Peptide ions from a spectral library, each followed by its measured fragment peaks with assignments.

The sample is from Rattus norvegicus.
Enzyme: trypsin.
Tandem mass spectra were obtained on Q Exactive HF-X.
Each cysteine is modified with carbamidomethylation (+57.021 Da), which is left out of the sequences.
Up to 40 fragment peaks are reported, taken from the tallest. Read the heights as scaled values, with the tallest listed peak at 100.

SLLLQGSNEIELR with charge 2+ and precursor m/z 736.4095
mz 102.208; rel_int 11
mz 112.135; rel_int 11
mz 127.675; rel_int 12
mz 128.231; rel_int 11
mz 136.076; rel_int 14
mz 140.506; rel_int 13
mz 143.070; rel_int 10
mz 156.848; rel_int 11
mz 157.022; rel_int 11
mz 157.788; rel_int 10
mz 172.071; rel_int 12
mz 173.128; rel_int 58; annotation a2
mz 173.615; rel_int 10
mz 174.872; rel_int 10
mz 175.119; rel_int 19; annotation y1
mz 199.181; rel_int 13; annotation internal-LL-28
mz 201.124; rel_int 100; annotation b2
mz 227.174; rel_int 15; annotation internal-LL
mz 242.150; rel_int 11; annotation internal-LQ
mz 270.145; rel_int 10
mz 288.204; rel_int 16; annotation y2
mz 314.207; rel_int 78; annotation b3
mz 417.246; rel_int 15; annotation y3
mz 472.919; rel_int 12
mz 473.040; rel_int 11
mz 509.221; rel_int 10
mz 568.166; rel_int 12
mz 917.465; rel_int 48; annotation y8
mz 951.026; rel_int 14
mz 1028.508; rel_int 13; annotation y9-17
mz 1045.518; rel_int 27; annotation y9
Est. probability: 99%